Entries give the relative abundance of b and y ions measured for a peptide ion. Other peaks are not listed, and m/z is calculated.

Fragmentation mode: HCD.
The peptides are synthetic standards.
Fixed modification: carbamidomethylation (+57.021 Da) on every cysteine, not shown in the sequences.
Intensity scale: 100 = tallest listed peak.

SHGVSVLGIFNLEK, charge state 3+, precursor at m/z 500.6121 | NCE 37
147.113	22	y(1)
225.098	64	b(2)
276.155	24	y(2)
282.120	42	b(3)
381.188	42	b(4)
389.239	35	y(3)
468.220	54	b(5)
503.282	47	y(4)
567.289	83	b(6)
650.351	100	y(5)
680.373	6	b(7)
737.394	29	b(8)
763.435	15	y(6)
820.456	71	y(7)
933.540	6	y(8)

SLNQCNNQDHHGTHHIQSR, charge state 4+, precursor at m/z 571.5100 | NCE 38
175.119	30	y(1)
201.123	41	b(2)
262.151	13	y(2)
315.166	6	b(3)
320.680	55	y(5)^2+
389.209	18	y(6)^2+
390.210	55	y(3)
403.871	16	y(10)^3+
468.244	31	y(8)^2+
503.294	100	y(4)
536.773	79	y(9)^2+
560.928	9	y(14)^3+
603.255	14	b(5)
605.303	60	y(10)^2+
614.272	7	y(15)^3+
640.353	93	y(5)
662.816	21	y(11)^2+
726.846	14	y(12)^2+
777.411	23	y(6)
783.867	17	y(13)^2+
840.889	17	y(14)^2+
878.459	20	y(7)
920.904	23	y(15)^2+
935.481	81	y(8)
1072.540	30	y(9)
1209.598	6	y(10)

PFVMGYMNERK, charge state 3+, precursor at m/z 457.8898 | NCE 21
147.113	2	y(1)
152.111	4	y(2)^2+
245.128	23	b(2)
273.653	3	y(4)^2+
303.214	4	y(2)
339.174	5	y(5)^2+
344.197	9	b(3)
420.705	2	y(6)^2+
432.257	4	y(3)
449.216	15	y(7)^2+
475.237	2	b(4)
514.736	35	y(8)^2+
532.259	9	b(5)
546.299	20	y(4)
564.270	100	y(9)^2+
613.278	2	b(10)^2+
637.805	74	y(10)^2+
677.340	9	y(5)
695.322	12	b(6)
840.403	2	y(6)
897.425	8	y(7)
1028.465	5	y(8)
1069.448	1	b(9)

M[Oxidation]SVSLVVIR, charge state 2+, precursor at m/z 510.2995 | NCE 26
175.119	8	y(1)
235.075	35	b(2)
288.203	7	y(2)
334.143	34	b(3)
387.271	18	y(3)
421.175	5	b(4)
486.340	26	y(4)
534.259	2	b(5)
599.424	18	y(5)
633.328	2	b(6)
686.456	100	y(6)
785.524	36	y(7)
872.556	15	y(8)

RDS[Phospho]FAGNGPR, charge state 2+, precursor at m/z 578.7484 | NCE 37
175.119	38	y(1)
272.135	100	b(2)
272.172	18	y(2)
329.193	20	y(3)
443.236	4	y(4)
500.258	38	y(5)
571.295	40	y(6)
657.239	6	b(5)
718.363	84	y(7)
828.304	4	b(7)

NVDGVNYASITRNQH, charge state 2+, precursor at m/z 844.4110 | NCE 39
156.077	91	y(1)
214.119	100	b(2)
284.135	3	y(2)
329.146	29	b(3)
386.167	62	b(4)
398.178	21	y(3)
428.225	3	y(7)^2+
463.744	3	y(8)^2+
485.235	9	b(5)
545.275	2	y(9)^2+
554.279	22	y(4)
599.278	3	b(6)
655.327	39	y(5)
762.342	3	b(7)
768.411	26	y(6)
855.443	79	y(7)
926.480	92	y(8)
1033.495	2	b(10)
1089.544	50	y(9)
1203.587	80	y(10)
1302.655	12	y(11)
1359.676	28	y(12)
1404.687	4	b(13)
1474.703	25	y(13)

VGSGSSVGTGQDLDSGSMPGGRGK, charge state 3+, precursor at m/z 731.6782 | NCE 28
157.097	14	b(2)
204.134	3	y(2)
244.129	7	b(3)
286.169	16	y(6)^2+
301.151	2	b(4)
351.689	2	y(7)^2+
388.183	2	b(5)
417.257	2	y(4)
423.716	3	y(9)^2+
467.232	8	y(10)^2+
474.278	6	y(5)
475.215	4	b(6)
524.746	3	y(11)^2+
571.331	74	y(6)
574.283	7	b(7)
581.288	4	y(12)^2+
638.801	6	y(13)^2+
702.372	7	y(7)
702.830	4	y(14)^2+
731.341	100	y(15)^2+
732.352	75	b(9)
781.865	15	y(16)^2+
789.404	6	y(8)
810.376	96	y(17)^2+
846.425	11	y(9)
859.910	32	y(18)^2+
903.426	29	y(19)^2+
917.432	2	b(11)
933.457	22	y(10)
946.942	21	y(20)^2+
975.453	19	y(21)^2+
1018.969	17	y(22)^2+
1032.459	7	b(12)
1047.479	33	y(23)^2+
1048.484	35	y(11)
1161.568	6	y(12)
1260.570	3	b(14)
1276.595	5	y(13)
1461.675	3	y(15)

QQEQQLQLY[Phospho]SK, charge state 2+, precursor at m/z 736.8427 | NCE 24
147.113	12	y(1)
234.145	64	y(2)
257.124	33	b(2)
386.167	27	b(3)
477.174	99	y(3)
514.226	15	b(4)
544.263	18	y(8)^2+
590.259	100	y(4)
608.784	14	y(9)^2+
642.284	6	b(5)
672.813	5	y(10)^2+
718.317	68	y(5)
755.368	12	b(6)
831.401	74	y(6)
883.427	9	b(7)
959.460	18	y(7)
996.511	7	b(8)
1087.518	9	y(8)
1216.561	34	y(9)
1239.541	5	b(9)

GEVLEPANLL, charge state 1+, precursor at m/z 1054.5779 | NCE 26
286.140	5	b(3)
359.229	2	y(3)
399.224	4	b(4)
527.319	100	y(5)
528.266	8	b(5)
625.319	2	b(6)
656.361	9	y(6)
696.356	6	b(7)
769.445	2	y(7)
810.399	7	b(8)
923.483	22	b(9)

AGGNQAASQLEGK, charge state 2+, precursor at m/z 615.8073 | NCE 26
129.066	4	b(2)
147.113	4	y(1)
186.087	3	b(3)
204.134	40	y(2)
300.130	26	b(4)
333.177	26	y(3)
428.189	24	b(5)
446.261	19	y(4)
466.246	4	y(9)^2+
499.226	18	b(6)
523.267	7	y(10)^2+
551.778	7	y(11)^2+
570.263	9	b(7)
574.320	12	y(5)
580.289	5	y(12)^2+
657.295	3	b(8)
661.352	59	y(6)
732.389	96	y(7)
785.354	3	b(9)
803.426	100	y(8)
898.438	7	b(10)
931.484	21	y(9)
1027.480	8	b(11)
1045.527	2	y(10)
1084.502	1	b(12)
1102.549	3	y(11)